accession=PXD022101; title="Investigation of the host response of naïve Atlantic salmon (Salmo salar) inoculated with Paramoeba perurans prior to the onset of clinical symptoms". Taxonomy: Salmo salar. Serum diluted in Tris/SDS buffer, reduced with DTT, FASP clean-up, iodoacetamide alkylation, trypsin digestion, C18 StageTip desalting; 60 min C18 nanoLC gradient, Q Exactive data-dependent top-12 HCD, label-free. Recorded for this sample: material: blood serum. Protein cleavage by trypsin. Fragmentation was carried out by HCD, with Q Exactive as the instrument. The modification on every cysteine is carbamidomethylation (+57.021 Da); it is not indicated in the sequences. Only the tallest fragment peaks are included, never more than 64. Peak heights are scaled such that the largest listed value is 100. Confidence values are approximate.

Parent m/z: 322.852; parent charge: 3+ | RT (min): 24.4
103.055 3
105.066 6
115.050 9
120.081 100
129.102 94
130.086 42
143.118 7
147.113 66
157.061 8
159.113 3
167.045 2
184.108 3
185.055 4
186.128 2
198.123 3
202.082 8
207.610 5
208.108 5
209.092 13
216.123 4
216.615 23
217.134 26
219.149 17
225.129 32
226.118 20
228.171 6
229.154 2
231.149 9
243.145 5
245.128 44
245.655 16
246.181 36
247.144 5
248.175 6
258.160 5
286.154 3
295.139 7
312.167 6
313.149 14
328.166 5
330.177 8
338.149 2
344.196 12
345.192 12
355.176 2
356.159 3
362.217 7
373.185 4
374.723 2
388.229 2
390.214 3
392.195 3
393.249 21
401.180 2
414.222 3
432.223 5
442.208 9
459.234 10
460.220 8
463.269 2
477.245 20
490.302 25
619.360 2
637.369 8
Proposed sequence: SNKFPFVK - almost certain
Formula: C47H71N11O11
Share of listed intensity explained: 72%
Bond coverage: 6 of 7
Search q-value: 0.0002
From protein: Plasma protease C1 inhibitor isoform X1 (LOC106609962, A0ABM3F5N5)
Order taken from the database: S1-N2
Labelled peaks:
147.11 → y1
246.18 → y2
393.25 → y3
490.30 → y4
245.66 → y4 2+
637.37 → y5
202.08 → b2
330.18 → b3
477.25 → b4
129.10 → y1-H2O
130.09 → y1-NH3
228.17 → y2-H2O
229.15 → y2-NH3
374.72 → y6-NH3 2+
185.06 → b2-NH3
312.17 → b3-H2O
313.15 → b3-NH3
459.23 → b4-H2O
460.22 → b4-NH3
217.13 → FP-CO internal
219.15 → FV-CO internal
243.15 → NK internal
245.13 → FP internal
247.14 → FV internal
344.20 → PFV internal
390.21 → NKF internal
392.20 → FPF internal
120.08 → imm. F